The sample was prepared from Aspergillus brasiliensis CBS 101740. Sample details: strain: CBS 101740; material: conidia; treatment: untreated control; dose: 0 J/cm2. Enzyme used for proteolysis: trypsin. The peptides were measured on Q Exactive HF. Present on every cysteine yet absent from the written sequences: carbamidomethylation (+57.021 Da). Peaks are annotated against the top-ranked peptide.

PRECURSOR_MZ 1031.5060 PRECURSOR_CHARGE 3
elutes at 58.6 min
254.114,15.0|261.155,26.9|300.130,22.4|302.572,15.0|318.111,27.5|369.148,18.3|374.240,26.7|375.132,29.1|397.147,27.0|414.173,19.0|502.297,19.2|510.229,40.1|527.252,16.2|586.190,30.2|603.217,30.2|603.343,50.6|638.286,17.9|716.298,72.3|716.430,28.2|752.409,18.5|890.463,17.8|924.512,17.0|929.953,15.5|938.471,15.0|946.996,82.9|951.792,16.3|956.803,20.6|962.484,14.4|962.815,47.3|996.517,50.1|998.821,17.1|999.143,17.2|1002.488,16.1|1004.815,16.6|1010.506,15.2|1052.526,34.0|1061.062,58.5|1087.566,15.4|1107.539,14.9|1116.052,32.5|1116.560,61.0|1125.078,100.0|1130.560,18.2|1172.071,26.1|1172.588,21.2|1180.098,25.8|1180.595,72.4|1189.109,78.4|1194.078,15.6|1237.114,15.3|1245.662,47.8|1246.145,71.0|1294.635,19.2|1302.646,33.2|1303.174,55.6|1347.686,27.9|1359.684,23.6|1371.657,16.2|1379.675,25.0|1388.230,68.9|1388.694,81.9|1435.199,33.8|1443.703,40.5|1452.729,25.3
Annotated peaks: 261.155 = y2; 374.240 = y3; 502.297 = y4; 603.343 = y5; 716.430 = y6; 924.512 = y8; 1347.686 = y11; 752.409 = y12++; 946.996 = y15++; 996.517 = y16++; 1061.062 = y17++; 1125.078 = y18++; 1189.109 = y19++; 1245.662 = y20++; 1302.646 = y21++; 1359.684 = y22++; 318.111 = b2; 375.132 = b3; 603.217 = b5; 716.298 = b6; 938.471 = y15-NH3++; 1052.526 = y17-NH3++; 1116.052 = y18-H2O++; 1116.560 = y18-NH3++; 1180.098 = y19-H2O++; 1180.595 = y19-NH3++; 1237.114 = y20-NH3++; 1379.675 = y23-NH3++; 1443.703 = y24-NH3++; 254.114 = b2-CH4SO; 586.190 = b5-NH3; 300.130 = internal QGN; 414.173 = internal QGNN
Peptide call: [Acetyl]-M[Oxidation]QGNNLQQEVNFQRPYYAHLTQLNK
Confidence: 99%
Mods: acetylation on the N-terminus and oxidation on M1; Elemental formula: C135H206N40O42S; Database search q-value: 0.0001; Taxon: Aspergillus brasiliensis; Measured neutral mass: 3091.496 Da